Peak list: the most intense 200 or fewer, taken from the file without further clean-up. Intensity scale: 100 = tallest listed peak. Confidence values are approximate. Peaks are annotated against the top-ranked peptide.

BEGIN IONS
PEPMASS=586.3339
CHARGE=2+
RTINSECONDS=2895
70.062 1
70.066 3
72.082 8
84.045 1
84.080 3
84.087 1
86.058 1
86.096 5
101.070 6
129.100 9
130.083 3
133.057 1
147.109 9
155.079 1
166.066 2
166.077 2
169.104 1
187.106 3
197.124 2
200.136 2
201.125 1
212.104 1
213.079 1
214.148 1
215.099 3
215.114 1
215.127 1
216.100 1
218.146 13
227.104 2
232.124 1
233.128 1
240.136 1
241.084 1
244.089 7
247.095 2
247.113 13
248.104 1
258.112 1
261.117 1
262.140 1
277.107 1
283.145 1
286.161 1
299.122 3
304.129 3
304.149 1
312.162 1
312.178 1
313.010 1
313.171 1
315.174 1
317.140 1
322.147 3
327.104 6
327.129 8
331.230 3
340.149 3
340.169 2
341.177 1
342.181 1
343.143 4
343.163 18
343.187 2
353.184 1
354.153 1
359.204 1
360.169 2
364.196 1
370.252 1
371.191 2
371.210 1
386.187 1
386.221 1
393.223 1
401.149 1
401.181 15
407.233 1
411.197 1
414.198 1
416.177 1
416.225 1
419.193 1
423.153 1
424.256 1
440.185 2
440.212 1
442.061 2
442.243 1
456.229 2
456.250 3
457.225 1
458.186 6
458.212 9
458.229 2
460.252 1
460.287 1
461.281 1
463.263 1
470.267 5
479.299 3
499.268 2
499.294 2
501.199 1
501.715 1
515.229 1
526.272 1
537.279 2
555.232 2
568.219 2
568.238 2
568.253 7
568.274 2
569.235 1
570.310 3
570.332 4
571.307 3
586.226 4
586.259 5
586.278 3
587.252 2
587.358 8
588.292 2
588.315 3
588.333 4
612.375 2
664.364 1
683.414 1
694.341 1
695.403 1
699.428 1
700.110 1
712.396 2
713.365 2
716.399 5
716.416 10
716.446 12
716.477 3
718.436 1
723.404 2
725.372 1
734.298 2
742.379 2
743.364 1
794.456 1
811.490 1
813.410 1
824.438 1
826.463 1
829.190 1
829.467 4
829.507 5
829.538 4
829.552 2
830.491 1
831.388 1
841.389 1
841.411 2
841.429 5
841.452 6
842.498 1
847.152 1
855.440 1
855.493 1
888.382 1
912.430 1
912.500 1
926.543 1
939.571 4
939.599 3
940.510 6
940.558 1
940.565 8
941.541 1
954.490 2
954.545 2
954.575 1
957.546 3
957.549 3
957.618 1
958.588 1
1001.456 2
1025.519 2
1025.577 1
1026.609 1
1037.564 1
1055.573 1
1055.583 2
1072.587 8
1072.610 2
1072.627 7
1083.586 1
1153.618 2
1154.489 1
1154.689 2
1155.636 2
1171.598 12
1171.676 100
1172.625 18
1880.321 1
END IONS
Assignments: parent (1171.676); b3 (343.163); y2 (218.146); y6 (716.416); y1 (147.109); y1-H2O (129.100); immonium V (72.082); y8-NH3 (940.565); b7 (841.452); immonium Q (101.070); y7 (829.507); y8-H2O^2+ (470.267); immonium L/I (86.096); y5-H2O (570.332); y8-H2O (939.571); y5 (588.333); immonium K-NH3 (84.080); a2 (187.106); b2 (215.099); y1-NH3 (130.083); y8^2+ (479.299); b4 (456.250); y3 (331.230); y8 (957.549); b8 (954.545); y2-H2O (200.136); y9-NH3 (1055.583); b6 (712.396); internal QEI (371.191); y9 (1072.610); y4 (460.287); immonium E-H2O (84.045); a3 (315.174); y6-NH3 (699.428); b2 isotope (216.100); y7-H2O (811.490); y5-NH3^2+ (286.161); y2-NH3 (201.125); b7-NH3 (824.438); internal QEI-H2O (353.184); b9 (1025.577)
Proposed sequence: VDQIKQEIAK
Confidence in the match: very high
Could also be: none found
Chemical formula: C51H90N14O17
Share of listed intensity explained: 42%
Cleavages seen: 9 of 9
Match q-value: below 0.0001
Taxon: Limosilactobacillus reuteri
Order not shown by the fragments: none

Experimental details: Conditions of this sample: organism: Lactobacillus reuteri; strain: ATCC 23272; material: cell pellet; time: 60 h growth; medium: MRS broth, anaerobic. enzyme=trypsin. The mass spectrometer used for acquisition was TripleTOF 5600.